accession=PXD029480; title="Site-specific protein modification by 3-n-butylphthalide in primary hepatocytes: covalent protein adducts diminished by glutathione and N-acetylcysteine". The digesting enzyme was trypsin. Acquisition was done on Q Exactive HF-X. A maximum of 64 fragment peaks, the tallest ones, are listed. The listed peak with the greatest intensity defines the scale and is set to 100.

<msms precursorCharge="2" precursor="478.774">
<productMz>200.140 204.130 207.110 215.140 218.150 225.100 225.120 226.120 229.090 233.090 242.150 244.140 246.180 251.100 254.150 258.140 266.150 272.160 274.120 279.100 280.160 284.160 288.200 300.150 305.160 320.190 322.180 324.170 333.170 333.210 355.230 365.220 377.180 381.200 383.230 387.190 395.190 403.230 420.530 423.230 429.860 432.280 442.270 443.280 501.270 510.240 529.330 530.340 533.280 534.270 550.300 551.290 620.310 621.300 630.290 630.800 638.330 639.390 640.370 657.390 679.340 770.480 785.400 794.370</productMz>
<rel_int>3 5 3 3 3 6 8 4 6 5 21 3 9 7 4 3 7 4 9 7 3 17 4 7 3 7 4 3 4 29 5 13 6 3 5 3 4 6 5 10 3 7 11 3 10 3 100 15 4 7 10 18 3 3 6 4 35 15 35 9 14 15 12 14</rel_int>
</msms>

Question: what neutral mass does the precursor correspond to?
It comes to 955.533 Da, via (m/z − 1.00728) × 2.

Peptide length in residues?
A total of 9 residues.

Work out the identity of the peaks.
mz,ion
246.180,y2 +VK
333.210,y3 +S
432.280,y4 +V
529.330,y5 +P
657.390,y6 +Q
770.480,y7 +I
300.150,b3 +GEI
639.390,y6-H2O
640.370,y6-NH3
320.190,y6-H2O²⁺
272.160,a3
266.150,internal-PVS-H2O
284.160,internal-PVS
383.230,internal-PVSV

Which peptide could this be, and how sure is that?
  GEIQPVSVK (confident)

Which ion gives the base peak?
Peak m/z 529.330 -> y5: the last 5 residues (PVSVK), charge 1+.